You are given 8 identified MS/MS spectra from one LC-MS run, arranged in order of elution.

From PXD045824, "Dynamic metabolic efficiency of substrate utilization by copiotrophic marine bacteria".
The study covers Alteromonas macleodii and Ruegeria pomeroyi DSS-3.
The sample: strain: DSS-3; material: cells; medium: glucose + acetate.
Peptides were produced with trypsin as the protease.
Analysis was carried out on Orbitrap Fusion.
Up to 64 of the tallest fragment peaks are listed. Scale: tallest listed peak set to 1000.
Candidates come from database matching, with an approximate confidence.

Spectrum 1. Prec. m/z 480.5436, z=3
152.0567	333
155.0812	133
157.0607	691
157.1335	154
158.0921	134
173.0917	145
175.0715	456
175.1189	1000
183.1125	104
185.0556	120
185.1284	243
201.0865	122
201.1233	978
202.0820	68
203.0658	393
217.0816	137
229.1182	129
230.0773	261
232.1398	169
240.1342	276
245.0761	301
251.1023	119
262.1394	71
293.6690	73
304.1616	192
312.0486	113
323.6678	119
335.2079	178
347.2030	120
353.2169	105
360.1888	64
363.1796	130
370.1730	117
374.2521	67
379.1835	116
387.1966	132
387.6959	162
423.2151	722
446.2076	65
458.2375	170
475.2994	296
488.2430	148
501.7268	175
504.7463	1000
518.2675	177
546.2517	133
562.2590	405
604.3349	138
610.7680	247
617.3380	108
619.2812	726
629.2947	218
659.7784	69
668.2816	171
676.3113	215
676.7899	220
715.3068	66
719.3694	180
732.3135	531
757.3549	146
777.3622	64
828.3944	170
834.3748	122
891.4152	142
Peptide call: SDNDYAQAERDR
P(correct): 99%
Elemental formula: C56H86N20O25
Share of listed intensity explained: 47%
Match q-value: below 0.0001
From protein: Co-chaperone DjlA N-terminal domain-containing protein (SPO1309, Q5LTV3)
Organism: Ruegeria pomeroyi
Peak annotations: 158.0921 y1-NH3 | 173.0917 int(AE-CO) | 175.0715 a2 | 175.1189 y1 | 185.0556 b2-H2O | 201.0865 int(AE) | 202.0820 int(DN-CO) | 203.0658 b2 | 230.0773 int(DN) | 323.6678 y5^2+ | 379.1835 y6-NH3^2+ | 387.6959 y6^2+ | 423.2151 y7^2+ | 504.7463 y8^2+ | 562.2590 y9^2+ | 610.7680 y10-NH3^2+ | 619.2812 y10^2+ | 629.2947 y5-NH3 | 668.2816 y11-NH3^2+ | 676.7899 y11^2+ | 757.3549 y6-NH3 | 828.3944 y7-NH3

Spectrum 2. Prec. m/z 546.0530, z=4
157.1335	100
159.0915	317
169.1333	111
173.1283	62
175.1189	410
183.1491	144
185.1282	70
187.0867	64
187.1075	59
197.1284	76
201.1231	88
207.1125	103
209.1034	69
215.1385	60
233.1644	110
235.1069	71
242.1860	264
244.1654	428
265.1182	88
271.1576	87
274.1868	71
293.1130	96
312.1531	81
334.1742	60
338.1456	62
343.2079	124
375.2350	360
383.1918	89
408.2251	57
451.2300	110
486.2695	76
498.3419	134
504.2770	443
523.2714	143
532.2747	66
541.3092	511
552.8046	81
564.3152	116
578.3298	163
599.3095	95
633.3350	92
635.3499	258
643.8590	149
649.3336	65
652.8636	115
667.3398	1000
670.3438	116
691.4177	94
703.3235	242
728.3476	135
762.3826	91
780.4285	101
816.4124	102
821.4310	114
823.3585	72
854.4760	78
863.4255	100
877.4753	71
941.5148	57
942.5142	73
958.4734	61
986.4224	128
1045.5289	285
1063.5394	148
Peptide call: LKPVDAIHETLSPIYETVR
P(correct): 99%
Elemental formula: C99H161N25O30
Share of listed intensity explained: 38%
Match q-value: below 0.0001
From protein: Uroporphyrinogen decarboxylase (hemE, Q5LMB5)
Organism: Ruegeria pomeroyi
Peak annotations: 175.1189 y1 | 242.1860 b2 | 274.1868 y2 | 312.1531 int(PVD) | 334.1742 y5^2+ | 375.2350 y3 | 383.1918 int(PVDA) | 451.2300 int(AIHE) | 486.2695 y4-H2O | 504.2770 y4 | 552.8046 b10^2+ | 633.3350 int(PVDAIH) | 643.8590 b12-H2O^2+ | 649.3336 y5-H2O | 652.8636 b12^2+ | 667.3398 y5 | 780.4285 y6 | 877.4753 y7

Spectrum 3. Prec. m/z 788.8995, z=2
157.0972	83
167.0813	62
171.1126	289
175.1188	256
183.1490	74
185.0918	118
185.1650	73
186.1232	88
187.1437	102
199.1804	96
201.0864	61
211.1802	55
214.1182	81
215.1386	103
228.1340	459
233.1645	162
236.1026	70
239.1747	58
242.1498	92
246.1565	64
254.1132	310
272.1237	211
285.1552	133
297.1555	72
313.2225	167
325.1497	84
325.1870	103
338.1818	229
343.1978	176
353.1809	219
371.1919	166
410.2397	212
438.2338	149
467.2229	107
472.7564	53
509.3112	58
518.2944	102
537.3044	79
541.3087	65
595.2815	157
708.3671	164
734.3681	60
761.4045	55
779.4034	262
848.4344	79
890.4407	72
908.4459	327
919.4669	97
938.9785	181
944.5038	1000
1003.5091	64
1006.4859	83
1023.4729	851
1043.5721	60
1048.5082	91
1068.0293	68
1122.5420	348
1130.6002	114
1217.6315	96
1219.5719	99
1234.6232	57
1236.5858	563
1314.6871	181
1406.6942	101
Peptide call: GLGLNVDEALQEYR
P(correct): 99%
Elemental formula: C68H109N19O24
Share of listed intensity explained: 51%
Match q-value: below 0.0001
From protein: DNA-directed RNA polymerase subunit beta (rpoB, Q5LMQ5)
Organism: Ruegeria pomeroyi
Peak annotations: 171.1126 b2 | 175.1188 y1 | 186.1232 int(NV-CO) | 201.0864 int(EA) | 214.1182 int(NV) | 228.1340 b3 | 242.1498 int(LQ) | 285.1552 int(GLN) | 338.1818 y2 | 353.1809 int(LQE-H2O) | 371.1919 int(LQE) | 438.2338 b5-NH3 | 467.2229 y3 | 537.3044 b6-NH3 | 595.2815 y4 | 708.3671 y5 | 779.4034 y6 | 890.4407 y7-H2O | 908.4459 y7 | 1023.4729 y8 | 1122.5420 y9 | 1236.5858 y10 | 1406.6942 y12
Probable second peptide in the scan: LFPSSVPLTDELTR (2+), giving 518.2944 y4 | 734.3681 y6 | 944.5038 y8 | 1043.5721 y9 | 1130.6002 y10 | 1217.6315 y11 | 1314.6871 y12

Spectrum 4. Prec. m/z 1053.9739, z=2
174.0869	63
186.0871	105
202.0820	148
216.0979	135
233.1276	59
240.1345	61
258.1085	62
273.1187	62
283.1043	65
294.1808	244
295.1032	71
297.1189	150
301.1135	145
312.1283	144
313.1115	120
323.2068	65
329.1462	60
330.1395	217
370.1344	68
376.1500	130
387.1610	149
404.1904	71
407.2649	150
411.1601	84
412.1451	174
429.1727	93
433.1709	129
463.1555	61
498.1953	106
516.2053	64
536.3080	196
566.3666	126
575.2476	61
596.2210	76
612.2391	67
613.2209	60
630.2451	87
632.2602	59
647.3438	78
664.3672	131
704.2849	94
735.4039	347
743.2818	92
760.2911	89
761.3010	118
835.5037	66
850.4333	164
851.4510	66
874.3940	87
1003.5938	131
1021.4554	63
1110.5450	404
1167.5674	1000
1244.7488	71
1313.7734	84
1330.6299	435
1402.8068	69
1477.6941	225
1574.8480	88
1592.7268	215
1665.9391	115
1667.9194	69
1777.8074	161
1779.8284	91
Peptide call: NSQGQDFYGPYDAQELFK
P(correct): 99%
Elemental formula: C95H131N23O32
Share of listed intensity explained: 72%
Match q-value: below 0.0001
From protein: Adenylyl-sulfate kinase (sat, Q5LV02)
Organism: Ruegeria pomeroyi
Peak annotations: 174.0869 a2 | 186.0871 int(QG) | 202.0820 b2 | 216.0979 int(SQ) | 258.1085 int(QE) | 273.1187 int(SQG) | 294.1808 y2 | 301.1135 int(GQD) | 312.1283 b3-H2O | 313.1115 b3-NH3 | 329.1462 int(AQE) | 330.1395 b3 | 370.1344 b4-NH3 | 376.1500 int(PYD) | 387.1610 b4 | 407.2649 y3 | 429.1727 int(QGQD) | 433.1709 int(GPYD) | 498.1953 b5-NH3 | 536.3080 y4 | 575.2476 int(PYDAQ) | 612.2391 b6-H2O | 613.2209 b6-NH3 | 630.2451 b6 | 647.3438 y5-NH3 | 664.3672 y5 | 704.2849 int(PYDAQE) | 735.4039 y6 | 760.2911 b7-NH3 | 850.4333 y7 | 1110.5450 y9 | 1167.5674 y10 | 1330.6299 y11 | 1477.6941 y12 | 1592.7268 y13 | 1777.8074 y15

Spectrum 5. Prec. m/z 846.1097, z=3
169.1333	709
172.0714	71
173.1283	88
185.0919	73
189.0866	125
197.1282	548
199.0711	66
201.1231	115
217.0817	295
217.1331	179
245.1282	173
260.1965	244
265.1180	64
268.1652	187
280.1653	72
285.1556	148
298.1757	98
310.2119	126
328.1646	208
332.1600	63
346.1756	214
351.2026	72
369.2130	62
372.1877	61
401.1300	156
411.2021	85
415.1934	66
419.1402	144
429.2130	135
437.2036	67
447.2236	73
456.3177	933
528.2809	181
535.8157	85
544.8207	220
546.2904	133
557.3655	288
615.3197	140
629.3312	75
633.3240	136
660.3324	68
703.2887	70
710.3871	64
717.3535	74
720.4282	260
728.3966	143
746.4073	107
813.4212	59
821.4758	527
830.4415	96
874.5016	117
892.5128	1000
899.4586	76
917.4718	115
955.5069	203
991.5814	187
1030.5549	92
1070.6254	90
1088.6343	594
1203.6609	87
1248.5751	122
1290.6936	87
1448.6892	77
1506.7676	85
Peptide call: LSPFTTVNGISESDPVATYTPVIK
P(correct): 99%
Elemental formula: C115H182N26O38
Share of listed intensity explained: 88%
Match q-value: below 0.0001
From protein: NADH-dependent flavin oxidoreductase, Oye family (SPO2615, Q5LQ81)
Organism: Ruegeria pomeroyi
Peak annotations: 169.1333 int(PV-CO) | 172.0714 int(NG) | 173.1283 a2 | 185.0919 int(SP) | 189.0866 int(SE-CO) | 197.1282 int(PV) | 199.0711 int(SE-H2O) | 201.1231 b2 | 217.0817 int(SE) | 217.1331 int(PF-CO) | 245.1282 int(PF) | 260.1965 y2 | 265.1180 int(TY) | 268.1652 int(PVA) | 280.1653 b3-H2O | 285.1556 int(NGI) | 298.1757 b3 | 310.2119 int(PVI) | 328.1646 int(PFT-H2O) | 332.1600 int(SPF) | 346.1756 int(PFT) | 369.2130 int(PVAT) | 372.1877 int(TVNG) | 419.1402 int(SESD) | 437.2036 int(ATYT) | 447.2236 int(PFTT) | 456.3177 y4 | 528.2809 b5-H2O | 535.8157 y10-H2O^2+ | 544.8207 y10^2+ | 546.2904 b5 | 557.3655 y5 | 629.3312 b6-H2O | 633.3240 int(PVATYT) | 660.3324 int(PFTTVN) | 720.4282 y6 | 728.3966 b7-H2O | 746.4073 b7 | 821.4758 y7 | 874.5016 y8-H2O | 892.5128 y8 | 899.4586 b9-H2O | 917.4718 b9 | 991.5814 y9 | 1030.5549 b10 | 1070.6254 y10-H2O | 1088.6343 y10 | 1203.6609 y11 | 1290.6936 y12 | 1448.6892 b14 | 1506.7676 y14

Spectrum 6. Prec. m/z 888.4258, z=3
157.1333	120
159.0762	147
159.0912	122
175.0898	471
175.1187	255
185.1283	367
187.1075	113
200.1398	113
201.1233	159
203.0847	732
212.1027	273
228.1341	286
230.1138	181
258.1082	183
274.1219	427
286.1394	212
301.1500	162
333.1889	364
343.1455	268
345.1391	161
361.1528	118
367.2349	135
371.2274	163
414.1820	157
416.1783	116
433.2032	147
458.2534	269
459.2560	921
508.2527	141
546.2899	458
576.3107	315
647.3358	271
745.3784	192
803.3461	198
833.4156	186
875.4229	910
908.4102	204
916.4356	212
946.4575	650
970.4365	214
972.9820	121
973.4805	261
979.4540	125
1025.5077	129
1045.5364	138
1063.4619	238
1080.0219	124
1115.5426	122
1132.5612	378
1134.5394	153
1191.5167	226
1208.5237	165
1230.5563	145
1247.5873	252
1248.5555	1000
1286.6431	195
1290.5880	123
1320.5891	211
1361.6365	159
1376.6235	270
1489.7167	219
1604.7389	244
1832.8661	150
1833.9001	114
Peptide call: IAVSLAEGTQM[+15.9949]NAIGGADDWTSPGGTK
P(correct): 90%
Elemental formula: C112H179N31O42S
Share of listed intensity explained: 33%
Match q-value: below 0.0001
From protein: D-xylose-binding periplasmic protein (xylF, Q5LV41)
Organism: Ruegeria pomeroyi
Peak annotations: 157.1333 a2 | 159.0912 W immonium | 185.1283 b2 | 212.1027 int(PGG) | 228.1341 int(IGG) | 258.1082 int(AEG) | 286.1394 int(TSP) | 371.2274 b4 | 416.1783 int(EGTQ) | 459.2560 y5 | 546.2899 y6 | 647.3358 y7 | 833.4156 y8 | 1063.4619 y10 | 1191.5167 y12 | 1230.5563 y13-H2O | 1248.5555 y13 | 1361.6365 y14

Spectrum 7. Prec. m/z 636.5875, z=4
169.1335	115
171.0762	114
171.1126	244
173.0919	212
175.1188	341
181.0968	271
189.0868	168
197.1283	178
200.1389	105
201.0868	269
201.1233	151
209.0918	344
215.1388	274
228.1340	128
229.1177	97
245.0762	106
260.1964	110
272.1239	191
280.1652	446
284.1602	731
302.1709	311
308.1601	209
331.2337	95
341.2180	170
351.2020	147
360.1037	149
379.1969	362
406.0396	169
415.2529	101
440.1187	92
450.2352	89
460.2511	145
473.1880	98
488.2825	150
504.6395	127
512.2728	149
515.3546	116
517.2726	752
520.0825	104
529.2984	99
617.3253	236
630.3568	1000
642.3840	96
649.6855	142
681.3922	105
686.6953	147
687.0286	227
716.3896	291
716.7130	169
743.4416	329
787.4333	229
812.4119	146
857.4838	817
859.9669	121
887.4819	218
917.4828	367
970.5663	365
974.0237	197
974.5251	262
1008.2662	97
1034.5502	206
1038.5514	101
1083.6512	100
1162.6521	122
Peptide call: EPVAAEIDDELAKKFGAEDLAALK
P(correct): 99%
Elemental formula: C113H183N27O39
Share of listed intensity explained: 25%
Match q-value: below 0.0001
From protein: Trigger factor (tig, Q5LR43)
Organism: Ruegeria pomeroyi
Peak annotations: 209.0918 b2-H2O | 260.1964 y2 | 272.1239 int(AAE) | 308.1601 b3-H2O | 331.2337 y3 | 360.1037 int(DDE) | 379.1969 b4-H2O | 450.2352 b5-H2O | 473.1880 int(EIDD) | 515.3546 y5 | 649.6855 y18^3+ | 681.3922 y13^2+ | 859.9669 y16^2+ | 887.4819 y9 | 917.4828 y17^2+ | 974.0237 y18^2+ | 974.5251 y18^2+ isotope | 1034.5502 y10 | 1038.5514 y19^2+ | 1162.6521 y11

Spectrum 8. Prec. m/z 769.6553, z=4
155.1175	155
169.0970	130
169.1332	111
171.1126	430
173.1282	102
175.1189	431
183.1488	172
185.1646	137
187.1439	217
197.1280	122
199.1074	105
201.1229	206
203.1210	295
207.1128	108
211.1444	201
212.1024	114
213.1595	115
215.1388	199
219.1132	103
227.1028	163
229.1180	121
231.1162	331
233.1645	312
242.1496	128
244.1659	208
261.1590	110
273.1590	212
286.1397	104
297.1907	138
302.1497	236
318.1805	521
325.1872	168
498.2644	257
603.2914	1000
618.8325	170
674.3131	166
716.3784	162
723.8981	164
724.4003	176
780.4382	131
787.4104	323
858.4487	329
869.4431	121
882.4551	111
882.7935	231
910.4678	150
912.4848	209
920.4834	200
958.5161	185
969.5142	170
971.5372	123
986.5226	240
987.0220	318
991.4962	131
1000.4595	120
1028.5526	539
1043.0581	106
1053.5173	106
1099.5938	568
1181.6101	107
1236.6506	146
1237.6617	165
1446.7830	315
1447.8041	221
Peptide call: VAFLGDMKELGPEELPLHAGLAALPAMER
P(correct): 99%
Elemental formula: C138H223N35O40S2
Share of listed intensity explained: 64%
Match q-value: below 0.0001
From protein: UDP-N-acetylmuramoyl-tripeptide--D-alanyl-D-alanine ligase (murF, Q5LU75)
Organism: Ruegeria pomeroyi
Peak annotations: 169.0970 int(PA) | 171.1126 b2 | 175.1189 y1 | 183.1488 int(LP-CO) | 199.1074 int(PE-CO) | 211.1444 int(LP) | 219.1132 int(AF) | 227.1028 int(PE) | 233.1645 int(FL-CO) | 242.1496 int(AGL) | 261.1590 int(FL) | 286.1397 int(LGD) | 302.1497 y5^2+ | 318.1805 b3 | 603.2914 y5 | 618.8325 y12^2+ | 716.3784 y6 | 723.8981 y14^2+ | 724.4003 y14^2+ isotope | 780.4382 y15^2+ | 787.4104 y7 | 858.4487 y8 | 882.4551 y25^3+ | 882.7935 y25^3+ isotope | 920.4834 b17^2+ | 971.5372 y9 | 986.5226 y19^2+ | 987.0220 y19^2+ isotope | 991.4962 b9 | 1028.5526 y10 | 1043.0581 y20^2+ | 1099.5938 y11 | 1236.6506 y12 | 1237.6617 y12 isotope | 1446.7830 y14